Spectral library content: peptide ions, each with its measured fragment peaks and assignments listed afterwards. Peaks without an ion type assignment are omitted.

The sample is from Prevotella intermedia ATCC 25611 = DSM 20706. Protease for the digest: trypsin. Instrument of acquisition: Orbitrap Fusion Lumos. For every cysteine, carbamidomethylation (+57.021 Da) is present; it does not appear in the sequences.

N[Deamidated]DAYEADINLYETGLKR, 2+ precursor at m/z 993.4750
    136.075/14% "imm(Y)"
    175.118/35% "y1"
    231.060/38% "b2"
    302.098/58% "b3"
    364.148/15% "int AYE"
    574.366/22% "y5"
    665.240/18% "b6"
    703.411/17% "y6"
    866.474/34% "y7"
    979.558/26% "y8"
    1093.599/100% "y9"
    1206.682/50% "y10"
    1321.711/56% "y11"
    1392.744/66% "y12"
    1521.791/52% "y13"
Confidence: secure

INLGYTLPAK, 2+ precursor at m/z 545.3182
    86.097/97% "imm(L/I)"
    129.103/23% "y1-18"
    130.087/7% "y1-17"
    136.077/10% "imm(Y)"
    141.103/3% "int PA-28"
    147.113/30% "y1"
    169.098/6% "int PA"
    171.114/7% "int LG"
    200.140/31% "a2"
    201.125/7% "y2-17"
    211.109/17% "b2-17"
    218.151/8% "y2"
    228.136/91% "b2"
    285.158/5% "int NLG"
    297.194/6% "y3-18"
    304.130/6% "int GYT-18"
    315.205/100% "y3"
    322.142/7% "int GYT"
    341.220/6% "b3"
    381.216/54% "b4-17"
    428.290/14% "y4"
    529.338/14% "y5"
    692.402/21% "y6"
    749.424/75% "y7"
    862.509/51% "y8"
    976.553/36% "y9"
Confidence: secure

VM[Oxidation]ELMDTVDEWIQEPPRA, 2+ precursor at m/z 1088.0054
    247.111/12% "b2"
    277.085/12% "int M[Oxidation]E"
    360.158/11% "int LMD"
    376.154/11% "b3"
    390.168/10% "int M[Oxidation]EL"
    423.235/21% "y4-17"
    440.262/100% "y4"
    569.304/17% "y5"
    697.361/21% "y6"
    810.450/11% "y7"
    996.526/14% "y8"
    1125.565/20% "y9"
    1240.590/29% "y10"
    1339.660/13% "y11"
    1440.708/13% "y12"
    1441.715/13% "y12 M+1"
    1555.734/12% "y13"
    1556.735/20% "y13 M+1"
    1686.787/11% "y14"
    1687.778/15% "y14 M+1"
    1928.888/9% "y16"
Confidence: probable
Could also be: VMELM[Oxidation]DTVDEWIQEPPRA, outside chance

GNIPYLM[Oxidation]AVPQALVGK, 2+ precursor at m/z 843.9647
    129.102/16% "y1-18"
    136.075/13% "imm(Y)"
    147.112/14% "y1"
    172.071/35% "b2"
    204.133/18% "y2"
    226.119/14% "int PQ"
    233.128/26% "int PY-28"
    261.123/25% "int PY"
    297.157/9% "int PQA"
    303.203/15% "y3"
    374.207/10% "int IPY"
    410.239/9% "int PQAL"
    509.307/14% "int PQALV"
    521.243/10% "int PYLM[Oxidation]"
    592.279/25% "int PYLM[Oxidation]A"
    691.347/31% "int PYLM[Oxidation]AV"
    701.890/56% "y13^2"
    712.434/100% "y7"
    811.503/19% "y8"
    882.535/15% "y9"
    965.576/13% "y10-64"
    975.495/9% "b9"
    1029.576/20% "y10"
    1142.651/12% "y11"
    1338.774/12% "y13-64"
    1402.771/18% "y13"
Confidence: secure